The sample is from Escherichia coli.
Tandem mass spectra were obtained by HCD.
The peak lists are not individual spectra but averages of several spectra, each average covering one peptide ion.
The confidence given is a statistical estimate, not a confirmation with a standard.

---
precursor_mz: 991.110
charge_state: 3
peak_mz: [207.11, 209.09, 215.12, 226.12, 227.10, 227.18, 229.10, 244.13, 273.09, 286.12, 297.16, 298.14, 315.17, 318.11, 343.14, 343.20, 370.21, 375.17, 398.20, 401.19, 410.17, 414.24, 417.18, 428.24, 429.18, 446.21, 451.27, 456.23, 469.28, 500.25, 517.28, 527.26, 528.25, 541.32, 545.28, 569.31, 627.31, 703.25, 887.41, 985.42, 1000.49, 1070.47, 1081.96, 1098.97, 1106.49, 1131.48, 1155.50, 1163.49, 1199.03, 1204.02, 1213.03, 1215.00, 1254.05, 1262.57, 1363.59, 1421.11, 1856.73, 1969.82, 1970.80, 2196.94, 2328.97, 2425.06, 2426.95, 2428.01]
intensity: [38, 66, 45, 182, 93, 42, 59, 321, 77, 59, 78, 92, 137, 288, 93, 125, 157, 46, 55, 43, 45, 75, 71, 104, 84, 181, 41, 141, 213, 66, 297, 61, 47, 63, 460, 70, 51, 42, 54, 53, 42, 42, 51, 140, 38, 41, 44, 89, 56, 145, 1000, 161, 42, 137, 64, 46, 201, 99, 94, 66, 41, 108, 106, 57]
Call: KDAMVPMGGLLCMKDDSFFDVYTECR 60%
Fragment ions: b2-H2O (226.12), b2-NH3 (227.10), b2 (244.13), int PMG (286.12), b3-H2O (297.16), b3-NH3 (298.14), b3 (315.17), int DAM (318.11), int PMGG (343.14), int MKD (375.17), int FFD (410.17), int DAMV (417.18), b4-NH3 (429.18), b4 (446.21), int PMGGL (456.23), a5 (517.28), b5-H2O (527.26), b5-NH3 (528.25), b5 (545.28), int PMGGLL (569.31), b9 (887.41), b10 (1000.49)